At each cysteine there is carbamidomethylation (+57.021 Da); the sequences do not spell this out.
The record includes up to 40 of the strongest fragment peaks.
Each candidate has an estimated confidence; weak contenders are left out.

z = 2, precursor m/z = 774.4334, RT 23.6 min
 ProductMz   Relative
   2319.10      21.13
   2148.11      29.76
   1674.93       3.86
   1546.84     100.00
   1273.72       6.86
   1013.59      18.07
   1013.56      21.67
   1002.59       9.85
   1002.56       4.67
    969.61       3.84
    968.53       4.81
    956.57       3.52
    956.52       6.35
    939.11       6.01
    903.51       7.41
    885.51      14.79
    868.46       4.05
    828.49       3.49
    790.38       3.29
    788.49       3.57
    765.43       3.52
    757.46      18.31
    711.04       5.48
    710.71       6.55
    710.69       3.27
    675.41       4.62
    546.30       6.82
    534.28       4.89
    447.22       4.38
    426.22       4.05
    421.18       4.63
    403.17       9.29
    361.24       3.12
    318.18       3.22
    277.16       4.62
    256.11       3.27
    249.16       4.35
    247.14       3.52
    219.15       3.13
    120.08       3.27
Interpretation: VFAEVVDISGAVLTK 99%
Calculated monoisotopic mass: 1546.8607 Da
Mass error: -5.4 ppm
Intensity explained: 19%
Backbone bonds with an ion: 8 of 14
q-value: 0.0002
Residues whose order the peaks leave open: V1-F2, S9-V12, L13-K15
Peak annotations: 120.08: imm. F, 219.15: a2+, 247.14: b2+, 318.18: b3+, 361.24: y3+, 447.22: b4+, 546.30: b5+, 675.41: y7+, 765.43: precursor-H2O++, 788.49: y8+, 885.51: y9-H2O+, 903.51: y9+, 1002.59: y10+

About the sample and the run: Experimental condition: organism: Mycobacterium bovis BCG; medium: Sauton medium; extract: SDS-PAGE gel band, in-gel trypsin digest. For digestion, trypsin was used. Acquisition instrument: TripleTOF 5600.